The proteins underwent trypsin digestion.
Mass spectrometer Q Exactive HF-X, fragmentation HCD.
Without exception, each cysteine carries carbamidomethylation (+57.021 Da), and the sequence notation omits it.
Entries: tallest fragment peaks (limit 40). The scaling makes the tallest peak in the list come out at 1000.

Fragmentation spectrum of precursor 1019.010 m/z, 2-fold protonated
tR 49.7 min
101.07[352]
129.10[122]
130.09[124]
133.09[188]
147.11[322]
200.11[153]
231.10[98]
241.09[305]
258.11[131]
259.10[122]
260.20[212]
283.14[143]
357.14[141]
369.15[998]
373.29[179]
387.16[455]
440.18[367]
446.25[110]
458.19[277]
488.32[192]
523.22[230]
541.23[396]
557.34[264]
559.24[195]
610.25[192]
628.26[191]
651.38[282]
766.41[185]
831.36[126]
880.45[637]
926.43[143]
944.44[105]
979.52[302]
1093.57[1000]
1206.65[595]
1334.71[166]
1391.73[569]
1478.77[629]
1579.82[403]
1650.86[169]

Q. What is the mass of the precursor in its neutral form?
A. (m/z − 1.00728) × 2 = 2036.005 Da.

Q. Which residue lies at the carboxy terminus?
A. Lysine, i.e. K.

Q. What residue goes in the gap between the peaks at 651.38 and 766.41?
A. The separation is 115.03, consistent with aspartate (D) at residue mass 115.03.

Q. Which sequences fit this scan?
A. EEQATSGQINVNDYDLIK - high, 99%

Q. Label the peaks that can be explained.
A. immonium Q (101.07), y1-H2O+ (129.10), y1-NH3+ (130.09), y1+ (147.11), int(QA) (200.11), a2+ (231.10), b2-H2O+ (241.09), int(EQ) (258.11), b2+ (259.10), y2+ (260.20), b3-H2O+ (369.15), y3+ (373.29), b3+ (387.16), b4-H2O+ (440.18), b4+ (458.19), y4+ (488.32), b5-H2O+ (541.23), b5+ (559.24), b6-H2O+ (628.26), y5+ (651.38), y6+ (766.41), b8+ (831.36), y7+ (880.45), b9-H2O+ (926.43), b9+ (944.44), y8+ (979.52), y9+ (1093.57), y10+ (1206.65), y11+ (1334.71), y12+ (1391.73), y13+ (1478.77), y14+ (1579.82), y15+ (1650.86)

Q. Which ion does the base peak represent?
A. m/z 1093.57 represents y9+, namely the last 9 residues (NVNDYDLIK), charge 1+.